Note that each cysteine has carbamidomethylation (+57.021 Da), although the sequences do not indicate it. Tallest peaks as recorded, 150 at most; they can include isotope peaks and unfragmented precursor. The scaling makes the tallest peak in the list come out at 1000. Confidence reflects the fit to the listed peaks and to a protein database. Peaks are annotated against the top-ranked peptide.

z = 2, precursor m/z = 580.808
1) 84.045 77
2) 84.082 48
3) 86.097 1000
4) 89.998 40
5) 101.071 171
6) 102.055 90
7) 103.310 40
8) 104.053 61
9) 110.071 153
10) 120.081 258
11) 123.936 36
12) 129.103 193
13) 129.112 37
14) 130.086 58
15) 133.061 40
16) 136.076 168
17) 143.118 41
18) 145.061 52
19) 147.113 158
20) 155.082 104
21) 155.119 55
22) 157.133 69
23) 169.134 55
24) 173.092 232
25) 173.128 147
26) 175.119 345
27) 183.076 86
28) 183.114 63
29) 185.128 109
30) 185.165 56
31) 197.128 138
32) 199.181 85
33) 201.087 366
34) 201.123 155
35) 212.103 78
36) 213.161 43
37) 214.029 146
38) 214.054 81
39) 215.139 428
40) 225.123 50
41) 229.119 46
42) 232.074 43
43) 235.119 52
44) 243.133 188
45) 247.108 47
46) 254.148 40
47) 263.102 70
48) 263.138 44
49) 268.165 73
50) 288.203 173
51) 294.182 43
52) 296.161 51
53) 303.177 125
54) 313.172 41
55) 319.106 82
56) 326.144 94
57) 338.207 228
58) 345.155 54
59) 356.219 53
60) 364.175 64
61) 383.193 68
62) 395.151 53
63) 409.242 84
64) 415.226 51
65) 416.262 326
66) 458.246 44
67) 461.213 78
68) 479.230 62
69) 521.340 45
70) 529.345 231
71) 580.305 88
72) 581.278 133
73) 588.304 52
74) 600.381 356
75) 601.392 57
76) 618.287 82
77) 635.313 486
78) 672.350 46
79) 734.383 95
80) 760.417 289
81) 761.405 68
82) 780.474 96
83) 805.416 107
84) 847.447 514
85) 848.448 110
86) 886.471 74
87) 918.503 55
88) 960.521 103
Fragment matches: y1 +R at 175.119, y2 +Q at 303.177, y3 +L at 416.262, y4 +I at 529.345, y5 +A at 600.381, y6 +C at 760.417, y7 +S at 847.447, y8 +L at 960.521, b2 +EA at 201.087, b2-18 at 183.076, b3-18 at 296.161, b4-18 at 383.193, a1 at 102.055, a2 at 173.092, internal SCA at 319.106, internal CAIL at 458.246, imm. E-18 at 84.045, imm. L/I at 86.097, imm. Q at 101.071, imm. R at 129.112, y7 13C at 848.448
Interpretation: EALSCAILQR
Certainty: 0.99
Theoretical neutral mass: 1159.6019 Da; Share of listed intensity explained: 42%; Bond coverage: 8 of 9; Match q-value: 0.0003; Order not shown by the fragments: E1-A2

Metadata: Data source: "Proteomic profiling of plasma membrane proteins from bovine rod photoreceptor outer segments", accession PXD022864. Organisms in this study: Bos taurus and Mus musculus. Recorded for this sample: material: retina serial section; section number: 3. The digest was prepared with trypsin. Instrument: Q Exactive HF (fragmentation by HCD).